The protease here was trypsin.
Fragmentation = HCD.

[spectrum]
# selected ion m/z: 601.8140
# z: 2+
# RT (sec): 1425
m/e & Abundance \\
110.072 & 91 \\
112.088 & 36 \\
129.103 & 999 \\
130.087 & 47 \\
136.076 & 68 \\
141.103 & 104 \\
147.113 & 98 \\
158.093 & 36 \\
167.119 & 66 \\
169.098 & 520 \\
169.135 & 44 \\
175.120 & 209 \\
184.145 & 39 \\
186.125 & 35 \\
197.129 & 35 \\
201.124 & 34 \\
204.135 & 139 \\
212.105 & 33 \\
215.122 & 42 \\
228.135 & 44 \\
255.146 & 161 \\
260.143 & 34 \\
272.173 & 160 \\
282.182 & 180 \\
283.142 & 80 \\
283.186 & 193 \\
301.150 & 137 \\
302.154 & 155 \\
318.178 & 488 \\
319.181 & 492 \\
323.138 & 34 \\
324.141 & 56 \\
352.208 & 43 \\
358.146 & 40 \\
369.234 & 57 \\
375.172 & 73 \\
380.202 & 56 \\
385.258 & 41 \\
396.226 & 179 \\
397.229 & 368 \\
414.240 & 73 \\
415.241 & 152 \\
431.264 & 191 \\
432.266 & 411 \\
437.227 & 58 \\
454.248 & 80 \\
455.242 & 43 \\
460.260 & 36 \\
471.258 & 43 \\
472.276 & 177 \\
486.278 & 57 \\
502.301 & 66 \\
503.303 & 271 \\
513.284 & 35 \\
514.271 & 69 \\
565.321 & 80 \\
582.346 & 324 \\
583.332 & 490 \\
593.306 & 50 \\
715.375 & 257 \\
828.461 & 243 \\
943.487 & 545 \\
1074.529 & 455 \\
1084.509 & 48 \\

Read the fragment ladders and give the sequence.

Since the precursor at m/z 601.8140 has charge 2+, its neutral mass is 1201.613 Da.

y-ion ladder, read starting at the C-terminus, from H2O plus a proton (19.018):
y1 175.120: +156.102 = R
y2 272.173: +97.053 = P
y3 385.258: +113.085 = L/I
y(n) 715.375: +330.117 = unidentified residues
y(n) 828.461: +113.086 = L/I
y(n) 943.487: +115.026 = D
y(n) 1074.529: +131.042 = M
MH+ exceeds the last y ion by 128.09, corresponding to K

b ions: N-terminus first, starting mass one proton (1.007):
b2 260.143: +259.136 = a gap, perhaps K + M
b3 375.172: +115.029 = D

Partial sequence: KMDL<gap 330.117>LPR. Mass does not tell L from I, so L stands for either.

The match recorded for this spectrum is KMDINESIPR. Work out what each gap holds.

The gap of 330.117 is NES, calculated 330.118.
Total: 1201.613 Da calculated, 1201.613 Da from the precursor.

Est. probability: 99%
Labelled peaks: 112.088 = imm. R-NH3, 158.093 = y1-NH3, 175.120 = y1, 255.146 = y2-NH3, 260.143 = b2, 272.173 = y2, 358.146 = b3-NH3, 375.172 = b3, 385.258 = y3, 593.306 = parent-NH3^2, 715.375 = y6, 828.461 = y7, 943.487 = y8, 1074.529 = y9